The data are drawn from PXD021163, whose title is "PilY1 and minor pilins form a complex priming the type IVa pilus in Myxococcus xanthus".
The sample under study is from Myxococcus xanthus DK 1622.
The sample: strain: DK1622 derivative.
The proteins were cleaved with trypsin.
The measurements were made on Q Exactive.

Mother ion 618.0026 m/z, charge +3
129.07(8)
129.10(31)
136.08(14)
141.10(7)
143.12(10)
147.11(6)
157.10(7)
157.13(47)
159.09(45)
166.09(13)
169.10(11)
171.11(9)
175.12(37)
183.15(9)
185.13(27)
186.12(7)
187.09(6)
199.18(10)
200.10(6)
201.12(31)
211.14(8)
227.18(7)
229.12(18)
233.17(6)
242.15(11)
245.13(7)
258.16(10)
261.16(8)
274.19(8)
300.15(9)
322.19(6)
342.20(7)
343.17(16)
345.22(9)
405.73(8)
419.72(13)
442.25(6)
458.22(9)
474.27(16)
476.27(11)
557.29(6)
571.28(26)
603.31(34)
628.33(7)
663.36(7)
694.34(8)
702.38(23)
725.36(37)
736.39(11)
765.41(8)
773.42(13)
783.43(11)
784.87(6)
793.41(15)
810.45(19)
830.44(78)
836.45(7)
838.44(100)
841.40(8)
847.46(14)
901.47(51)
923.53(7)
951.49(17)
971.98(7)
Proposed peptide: ALRDDPGLIAGAVEEAVR (firm)
Calculated mass: 1850.9850 Da
Protein: Cytochrome P450 family protein (MXAN_4919, Q1D2P8)
Residues: 277-294
Species: Myxococcus xanthus
Precursor neutral mass: 1850.986 Da
Stretches of unproven order: A1-L2, R3-D5, P6-G7
Ion assignments:
175.12	y(1)+
274.19	y(2)+
345.22	y(3)+
474.27	y(4)+
603.31	y(5)+
702.38	y(6)+
773.42	y(7)+
830.44	y(8)+
901.47	y(9)+
185.13	b(2)+
571.28	b(5)+
725.36	b(7)+
838.44	b(8)+
419.72	b(8)++
476.27	b(9)++
157.13	a(2)+
810.45	a(8)+
129.07	int AG
143.12	int GL-CO
171.11	int GL
199.18	int LI-CO
200.10	int AGA
201.12	int VE-CO
227.18	int LI
229.12	int VE
242.15	int IAG
300.15	int AVE